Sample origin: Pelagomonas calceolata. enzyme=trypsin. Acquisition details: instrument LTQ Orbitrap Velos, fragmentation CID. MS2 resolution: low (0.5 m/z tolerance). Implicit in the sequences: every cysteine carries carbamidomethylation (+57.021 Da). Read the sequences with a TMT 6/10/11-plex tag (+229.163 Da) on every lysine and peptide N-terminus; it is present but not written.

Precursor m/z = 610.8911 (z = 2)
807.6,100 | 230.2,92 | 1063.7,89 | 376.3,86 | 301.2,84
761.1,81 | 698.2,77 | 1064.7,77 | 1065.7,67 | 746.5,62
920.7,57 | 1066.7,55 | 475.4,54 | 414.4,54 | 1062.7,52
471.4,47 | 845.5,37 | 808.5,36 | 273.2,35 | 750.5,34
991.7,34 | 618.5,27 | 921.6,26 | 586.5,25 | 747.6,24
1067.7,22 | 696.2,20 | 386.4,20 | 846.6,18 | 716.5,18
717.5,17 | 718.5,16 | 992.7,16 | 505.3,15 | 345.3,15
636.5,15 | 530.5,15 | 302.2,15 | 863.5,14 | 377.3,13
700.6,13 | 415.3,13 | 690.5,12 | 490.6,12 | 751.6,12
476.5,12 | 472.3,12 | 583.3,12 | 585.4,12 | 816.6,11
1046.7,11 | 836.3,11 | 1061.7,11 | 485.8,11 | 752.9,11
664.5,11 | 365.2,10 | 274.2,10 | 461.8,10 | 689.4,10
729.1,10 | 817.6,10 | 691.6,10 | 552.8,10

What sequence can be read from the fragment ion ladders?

The precursor's neutral mass is 1219.768 Da, given m/z 610.8911 and charge 2+.

From the C-terminus, the y series, with water plus one proton (19.018) as its origin:
y1 376.3: +357.3 = K(+229.16)
y2 475.4: +99.1 = V
y4 750.5: +275.1 = possibly C(+57.02) + D, or F + Q, or M(+15.99) + Q
y5 807.6: +57.1 = G
y6 920.7: +113.1 = L/I
From the last y ion to the intact peptide (MH+): 300.1 = A with the terminal +229.16

In the b series, reading runs from the N-terminus and begins at a proton (1.007):
b1 301.2: +300.2 = A with the terminal +229.16
b2 414.4: +113.2 = L/I
b3 471.4: +57.0 = G
b4 618.5: +147.1 = F
b5 746.5: +128.0 = Q
b6 845.5: +99.0 = V
From the last b ion to the whole peptide (MH+, less water): 357.3 = K(+229.16)

So the match is ALGFQVK, and its mass works out to 1219.769 Da. These steps cannot tell L from I.

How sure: near certain, 98%
Peak assignments:
807.6  y5
376.3  y1
301.2  b1
746.5  b5
920.7  y6
475.4  y2
414.4  b2
471.4  b3
845.5  b6
808.5  y5+i
273.2  a1
750.5  y4
618.5  b4
921.6  y6+i
586.5  y3-NH3
747.6  b5+i
386.4  a2
846.6  b6+i
377.3  y1+i
415.3  b2+i
751.6  y4+i
476.5  y2+i
472.3  b3+i
585.4  y3-H2O